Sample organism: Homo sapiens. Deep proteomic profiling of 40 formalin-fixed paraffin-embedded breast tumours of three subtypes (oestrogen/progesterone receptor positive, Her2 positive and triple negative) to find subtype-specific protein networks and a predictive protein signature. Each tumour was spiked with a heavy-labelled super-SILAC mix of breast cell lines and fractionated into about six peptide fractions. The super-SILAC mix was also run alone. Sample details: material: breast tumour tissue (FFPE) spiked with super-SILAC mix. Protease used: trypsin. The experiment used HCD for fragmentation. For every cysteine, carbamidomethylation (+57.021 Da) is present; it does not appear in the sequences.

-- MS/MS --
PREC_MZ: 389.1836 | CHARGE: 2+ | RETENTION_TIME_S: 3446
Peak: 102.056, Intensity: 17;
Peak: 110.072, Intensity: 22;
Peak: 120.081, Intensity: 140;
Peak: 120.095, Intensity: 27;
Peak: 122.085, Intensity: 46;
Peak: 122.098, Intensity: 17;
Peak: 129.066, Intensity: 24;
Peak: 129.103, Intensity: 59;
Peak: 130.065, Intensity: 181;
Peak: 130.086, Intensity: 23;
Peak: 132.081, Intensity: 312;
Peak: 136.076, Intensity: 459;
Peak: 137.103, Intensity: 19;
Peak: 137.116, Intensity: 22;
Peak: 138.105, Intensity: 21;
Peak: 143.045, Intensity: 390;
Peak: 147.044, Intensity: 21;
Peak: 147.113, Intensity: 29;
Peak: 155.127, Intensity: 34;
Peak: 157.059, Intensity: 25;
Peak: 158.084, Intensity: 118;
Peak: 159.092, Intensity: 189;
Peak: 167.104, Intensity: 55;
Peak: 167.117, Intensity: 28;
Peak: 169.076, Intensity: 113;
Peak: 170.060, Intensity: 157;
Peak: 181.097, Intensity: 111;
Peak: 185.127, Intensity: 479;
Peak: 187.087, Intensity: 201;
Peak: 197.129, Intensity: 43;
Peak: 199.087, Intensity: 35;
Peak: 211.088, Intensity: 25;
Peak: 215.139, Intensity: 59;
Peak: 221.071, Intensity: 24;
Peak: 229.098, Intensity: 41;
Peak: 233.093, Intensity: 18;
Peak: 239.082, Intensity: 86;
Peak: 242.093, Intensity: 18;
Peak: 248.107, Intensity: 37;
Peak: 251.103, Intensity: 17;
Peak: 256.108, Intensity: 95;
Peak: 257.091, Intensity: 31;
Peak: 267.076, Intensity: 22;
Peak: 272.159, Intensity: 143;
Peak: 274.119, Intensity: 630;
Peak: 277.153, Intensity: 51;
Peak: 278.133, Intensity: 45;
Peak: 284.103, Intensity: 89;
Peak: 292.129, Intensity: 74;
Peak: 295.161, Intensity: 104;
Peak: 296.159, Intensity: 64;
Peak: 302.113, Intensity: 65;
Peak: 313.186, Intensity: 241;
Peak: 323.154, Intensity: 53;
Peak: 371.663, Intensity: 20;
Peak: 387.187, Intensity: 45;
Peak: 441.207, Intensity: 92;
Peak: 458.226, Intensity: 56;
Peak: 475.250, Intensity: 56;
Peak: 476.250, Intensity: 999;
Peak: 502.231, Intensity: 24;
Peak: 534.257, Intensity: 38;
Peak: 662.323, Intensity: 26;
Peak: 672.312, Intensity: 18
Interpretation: N[Deamidated]WSNAGK, probability 0.85
Calculated mass: 776.3453 Da
Cleavages seen: 3 of 6
Protein's organism: Homo sapiens
Peak annotations: y1-H2O at 129.103, y1-NH3 at 130.086, y1 at 147.113, W immonium at 159.092, a2 at 274.119, b2-H2O at 284.103, b2 at 302.113, y6-NH3^2 at 323.154, y5 at 476.250, y6 at 662.323